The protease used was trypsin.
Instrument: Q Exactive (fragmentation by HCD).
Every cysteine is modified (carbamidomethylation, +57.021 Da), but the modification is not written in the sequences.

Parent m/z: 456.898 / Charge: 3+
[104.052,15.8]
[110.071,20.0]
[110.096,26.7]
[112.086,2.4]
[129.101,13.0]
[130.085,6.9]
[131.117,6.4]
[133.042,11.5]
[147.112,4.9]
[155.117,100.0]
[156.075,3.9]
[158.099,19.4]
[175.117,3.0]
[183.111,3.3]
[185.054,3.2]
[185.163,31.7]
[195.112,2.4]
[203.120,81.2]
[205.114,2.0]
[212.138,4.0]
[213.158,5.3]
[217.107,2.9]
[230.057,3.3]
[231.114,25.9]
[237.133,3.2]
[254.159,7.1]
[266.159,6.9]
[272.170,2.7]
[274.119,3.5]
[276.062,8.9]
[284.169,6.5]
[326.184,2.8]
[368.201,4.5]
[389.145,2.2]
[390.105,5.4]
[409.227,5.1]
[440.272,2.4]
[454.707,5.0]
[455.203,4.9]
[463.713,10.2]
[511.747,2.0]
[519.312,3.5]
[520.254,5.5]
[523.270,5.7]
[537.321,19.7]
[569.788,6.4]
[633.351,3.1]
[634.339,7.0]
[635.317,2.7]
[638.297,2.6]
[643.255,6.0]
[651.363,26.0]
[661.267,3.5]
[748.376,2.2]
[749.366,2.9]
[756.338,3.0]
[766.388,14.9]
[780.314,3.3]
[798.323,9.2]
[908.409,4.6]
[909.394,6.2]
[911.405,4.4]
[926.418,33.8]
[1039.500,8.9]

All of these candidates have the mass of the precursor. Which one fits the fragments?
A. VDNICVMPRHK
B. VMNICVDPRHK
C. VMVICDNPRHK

It is C, VMVICDNPRHK. Matching b and y ions: 5 for A, 7 for B and 13 for C.

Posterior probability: 99%
Fragment assignments: [(147.112, "y1"), (284.169, "y2"), (440.272, "y3"), (537.321, "y4"), (651.363, "y5"), (326.184, "y5^2"), (766.388, "y6"), (926.418, "y7"), (463.713, "y7^2"), (1039.500, "y8"), (520.254, "y8^2"), (569.788, "y9^2"), (231.114, "b2"), (129.101, "y1-H2O"), (130.085, "y1-NH3"), (266.159, "y2-H2O"), (519.312, "y4-H2O"), (634.339, "y5-NH3"), (748.376, "y6-H2O"), (749.366, "y6-NH3"), (908.409, "y7-H2O"), (909.394, "y7-NH3"), (454.707, "y7-H2O^2"), (455.203, "y7-NH3^2"), (911.405, "b8-H2O"), (203.120, "a2"), (185.163, "int. VI-CO"), (213.158, "int. VI"), (254.159, "int. PR"), (274.119, "int. IC"), (276.062, "int. CD"), (368.201, "int. NPR"), (389.145, "int. ICD"), (390.105, "int. CDN"), (104.052, "imm. M"), (110.071, "imm. H"), (112.086, "imm. R-NH3"), (133.042, "imm. C(cam)")]